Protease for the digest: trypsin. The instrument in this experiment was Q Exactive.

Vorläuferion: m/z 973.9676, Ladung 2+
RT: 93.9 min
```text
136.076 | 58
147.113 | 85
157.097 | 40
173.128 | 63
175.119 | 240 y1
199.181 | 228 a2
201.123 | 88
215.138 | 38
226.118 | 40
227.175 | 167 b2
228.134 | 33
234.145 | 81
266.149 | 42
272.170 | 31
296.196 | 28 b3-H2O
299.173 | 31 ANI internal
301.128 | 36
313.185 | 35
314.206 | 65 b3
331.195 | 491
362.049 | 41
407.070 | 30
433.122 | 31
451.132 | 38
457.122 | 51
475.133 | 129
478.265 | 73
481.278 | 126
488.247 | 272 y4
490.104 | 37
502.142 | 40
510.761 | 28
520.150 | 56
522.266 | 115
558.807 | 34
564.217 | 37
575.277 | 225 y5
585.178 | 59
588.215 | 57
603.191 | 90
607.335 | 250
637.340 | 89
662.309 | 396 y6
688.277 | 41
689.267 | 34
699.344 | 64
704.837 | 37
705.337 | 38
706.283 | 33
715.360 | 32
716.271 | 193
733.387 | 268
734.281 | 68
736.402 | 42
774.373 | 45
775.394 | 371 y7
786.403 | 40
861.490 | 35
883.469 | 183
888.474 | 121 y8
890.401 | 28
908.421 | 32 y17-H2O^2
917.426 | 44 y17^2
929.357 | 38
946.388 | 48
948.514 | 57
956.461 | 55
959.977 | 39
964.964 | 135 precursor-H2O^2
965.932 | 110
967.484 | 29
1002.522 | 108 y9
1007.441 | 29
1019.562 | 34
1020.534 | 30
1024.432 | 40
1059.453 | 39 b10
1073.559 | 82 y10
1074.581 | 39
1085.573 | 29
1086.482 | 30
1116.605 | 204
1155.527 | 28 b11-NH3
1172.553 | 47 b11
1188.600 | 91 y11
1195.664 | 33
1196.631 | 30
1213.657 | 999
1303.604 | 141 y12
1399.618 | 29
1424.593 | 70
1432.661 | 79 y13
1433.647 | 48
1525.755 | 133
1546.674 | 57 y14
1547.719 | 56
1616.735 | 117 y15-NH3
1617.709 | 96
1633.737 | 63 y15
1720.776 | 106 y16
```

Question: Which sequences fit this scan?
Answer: LLSSNEDDANILSSPTDR
Estimated probability: 99%